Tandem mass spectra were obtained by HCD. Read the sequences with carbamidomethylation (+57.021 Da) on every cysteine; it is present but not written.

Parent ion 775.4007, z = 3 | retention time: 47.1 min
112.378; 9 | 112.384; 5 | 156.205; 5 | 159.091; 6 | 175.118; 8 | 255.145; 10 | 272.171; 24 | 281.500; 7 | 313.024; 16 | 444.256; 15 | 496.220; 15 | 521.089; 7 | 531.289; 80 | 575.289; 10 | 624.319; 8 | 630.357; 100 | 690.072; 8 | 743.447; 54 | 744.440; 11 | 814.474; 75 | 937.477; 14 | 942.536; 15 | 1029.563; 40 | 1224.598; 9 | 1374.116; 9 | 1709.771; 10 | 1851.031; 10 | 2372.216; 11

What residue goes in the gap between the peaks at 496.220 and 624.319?
The gap comes to 128.099. The residue that fits is lysine (K), residue mass 128.095.

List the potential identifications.
* PPWDKELAAGTESQALVSATPR - 99%

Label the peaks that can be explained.
| m/z | ion |
|---|---|
| 175.118 | y1 |
| 272.171 | y2 |
| 444.256 | y4 |
| 531.289 | y5 |
| 630.357 | y6 |
| 743.447 | y7 |
| 814.474 | y8 |
| 942.536 | y9 |
| 1029.563 | y10 |
| 496.220 | b4 |
| 624.319 | b5 |
| 937.477 | b8 |
| 255.145 | y2-NH3 |
| 575.289 | b11-NH3++ |
| 159.091 | immonium W |

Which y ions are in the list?
y1, y2, y4, y5, y6, y7, y8, y9 and y10.

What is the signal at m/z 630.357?
That peak, m/z 630.357, is y6: the last 6 residues (VSATPR), charge 1+.

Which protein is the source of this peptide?
Kinetochore-associated protein NSL1 homolog (NSL1, Q96IY1), residues 12 to 33.